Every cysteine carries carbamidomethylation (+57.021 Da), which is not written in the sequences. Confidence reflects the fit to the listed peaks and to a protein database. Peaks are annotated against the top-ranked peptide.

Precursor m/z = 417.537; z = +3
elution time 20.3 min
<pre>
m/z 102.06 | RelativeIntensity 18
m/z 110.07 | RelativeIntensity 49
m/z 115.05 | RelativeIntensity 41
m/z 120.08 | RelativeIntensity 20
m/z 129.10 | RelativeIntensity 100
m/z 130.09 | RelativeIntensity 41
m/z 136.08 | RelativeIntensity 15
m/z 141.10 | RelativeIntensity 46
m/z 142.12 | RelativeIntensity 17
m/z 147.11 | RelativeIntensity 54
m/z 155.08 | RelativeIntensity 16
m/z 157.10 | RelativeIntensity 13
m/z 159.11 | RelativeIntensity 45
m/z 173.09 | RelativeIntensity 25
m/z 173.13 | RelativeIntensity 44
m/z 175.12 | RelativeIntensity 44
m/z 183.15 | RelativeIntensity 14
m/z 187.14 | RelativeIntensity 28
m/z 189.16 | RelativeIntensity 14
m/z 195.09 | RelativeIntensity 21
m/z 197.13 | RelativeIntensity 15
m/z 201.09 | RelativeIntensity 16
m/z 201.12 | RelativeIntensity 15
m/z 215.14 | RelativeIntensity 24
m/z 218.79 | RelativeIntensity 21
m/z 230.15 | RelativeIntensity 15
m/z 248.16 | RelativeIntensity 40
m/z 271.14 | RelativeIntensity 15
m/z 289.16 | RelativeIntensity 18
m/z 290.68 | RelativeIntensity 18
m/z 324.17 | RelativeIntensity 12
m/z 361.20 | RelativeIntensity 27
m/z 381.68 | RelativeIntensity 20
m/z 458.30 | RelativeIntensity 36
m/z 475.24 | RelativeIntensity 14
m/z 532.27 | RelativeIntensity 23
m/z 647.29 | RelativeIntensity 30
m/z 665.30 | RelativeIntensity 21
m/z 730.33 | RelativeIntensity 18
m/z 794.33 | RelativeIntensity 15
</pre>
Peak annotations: y1 175.12 | a2 187.14 | b2-H2O 197.13 | b2 215.14 | y2 361.20 | y3 475.24 | y4 532.27 | y5 647.29 | y6-CH4SO 730.33 | y6 794.33
Match: LTK[+114.0429]M[+15.9949]DGNWR
Confidence in the match: high
Calculated mass: 1249.5874 Da | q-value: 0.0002 | Precursor neutral mass: 1249.589 Da | Residues the ladder does not order: L1-T2

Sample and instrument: The sample is from Homo sapiens. Proteins were cut into peptides with trypsin. Fragment spectra were generated by HCD and measured on Q Exactive.